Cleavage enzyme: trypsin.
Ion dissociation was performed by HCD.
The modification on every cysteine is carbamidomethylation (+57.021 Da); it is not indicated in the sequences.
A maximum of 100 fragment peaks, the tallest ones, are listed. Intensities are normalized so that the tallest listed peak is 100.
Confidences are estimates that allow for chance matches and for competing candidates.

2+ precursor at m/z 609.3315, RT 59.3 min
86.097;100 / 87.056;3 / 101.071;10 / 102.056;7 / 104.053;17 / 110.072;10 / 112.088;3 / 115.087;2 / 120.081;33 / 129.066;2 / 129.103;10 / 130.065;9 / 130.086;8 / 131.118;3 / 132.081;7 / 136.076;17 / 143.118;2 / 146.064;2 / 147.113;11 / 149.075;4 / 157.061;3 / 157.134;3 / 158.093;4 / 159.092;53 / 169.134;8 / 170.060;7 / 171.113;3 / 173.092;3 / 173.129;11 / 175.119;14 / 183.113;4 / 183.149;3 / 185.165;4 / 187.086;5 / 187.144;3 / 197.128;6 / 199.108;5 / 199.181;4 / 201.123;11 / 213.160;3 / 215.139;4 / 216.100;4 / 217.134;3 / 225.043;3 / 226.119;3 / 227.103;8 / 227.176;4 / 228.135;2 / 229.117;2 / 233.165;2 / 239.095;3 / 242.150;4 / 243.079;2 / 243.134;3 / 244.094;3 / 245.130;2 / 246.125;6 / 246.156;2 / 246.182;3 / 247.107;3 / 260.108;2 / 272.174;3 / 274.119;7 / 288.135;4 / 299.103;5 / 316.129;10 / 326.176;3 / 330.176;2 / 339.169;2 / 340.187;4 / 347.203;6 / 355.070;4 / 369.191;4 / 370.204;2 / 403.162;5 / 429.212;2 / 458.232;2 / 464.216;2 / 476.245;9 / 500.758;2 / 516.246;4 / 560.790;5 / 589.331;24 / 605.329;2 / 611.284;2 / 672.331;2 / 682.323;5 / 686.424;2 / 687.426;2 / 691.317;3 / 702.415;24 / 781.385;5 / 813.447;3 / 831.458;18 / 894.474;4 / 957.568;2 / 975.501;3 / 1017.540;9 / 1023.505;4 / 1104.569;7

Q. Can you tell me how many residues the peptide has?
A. A total of 10 residues.

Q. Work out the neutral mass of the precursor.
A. 1216.648 Da, where the mass equals 2 times (m/z − 1.00728).

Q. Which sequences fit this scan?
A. LSWEILETAR
Estimated confidence: 0.99

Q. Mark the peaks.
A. imm. L/I = 86.097 | imm. E = 102.056 | imm. R-NH3 = 112.088 | y1-NH3 = 158.093 | imm. W = 159.092 | internal TA = 173.092 | a2 = 173.129 | y1 = 175.119 | b2-H2O = 183.113 | internal IL-CO = 199.181 | b2 = 201.123 | internal EI-CO = 215.139 | internal IL = 227.176 | internal EI = 243.134 | internal SW-CO = 246.125 | y2 = 246.156 | internal SW = 274.119 | internal WE-CO = 288.135 | internal WE = 316.129 | y3-NH3 = 330.176 | y3 = 347.203 | b3-H2O = 369.191 | internal SWE = 403.162 | internal WEI = 429.212 | y4-H2O = 458.232 | y4 = 476.245 | y8-NH3²⁺ = 500.758 | b4 = 516.246 | y5 = 589.331 | y6 = 702.415 | y7-H2O = 813.447 | y7 = 831.458 | y8 = 1017.540 | y9 = 1104.569